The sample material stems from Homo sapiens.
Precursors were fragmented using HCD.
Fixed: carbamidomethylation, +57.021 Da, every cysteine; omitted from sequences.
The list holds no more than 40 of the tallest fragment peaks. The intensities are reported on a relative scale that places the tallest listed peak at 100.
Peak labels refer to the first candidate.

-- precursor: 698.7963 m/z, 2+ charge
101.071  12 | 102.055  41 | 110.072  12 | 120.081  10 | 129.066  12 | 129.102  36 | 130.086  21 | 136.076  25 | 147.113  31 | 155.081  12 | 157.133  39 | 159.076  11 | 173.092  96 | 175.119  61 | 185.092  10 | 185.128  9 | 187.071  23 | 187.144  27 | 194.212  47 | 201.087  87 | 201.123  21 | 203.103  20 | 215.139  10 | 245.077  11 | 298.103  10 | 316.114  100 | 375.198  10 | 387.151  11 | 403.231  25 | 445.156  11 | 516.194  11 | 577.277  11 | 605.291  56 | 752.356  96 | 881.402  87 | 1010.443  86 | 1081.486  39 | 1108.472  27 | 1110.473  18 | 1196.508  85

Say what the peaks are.
102.055 (imm. E) | 120.081 (imm. F) | 159.076 (internal-DA-CO) | 173.092 (a2) | 175.119 (y1) | 187.071 (internal-DA) | 201.087 (b2) | 245.077 (internal-ED) | 298.103 (b3-H2O) | 316.114 (b3) | 387.151 (b4) | 403.231 (y3) | 445.156 (internal-EDAQ(deam)) | 516.194 (b5) | 605.291 (y5) | 752.356 (y6) | 881.402 (y7) | 1010.443 (y8) | 1081.486 (y9) | 1196.508 (y10)

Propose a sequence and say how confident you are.
#1 AEDAQ(deam)EFSDVER	very high, 99%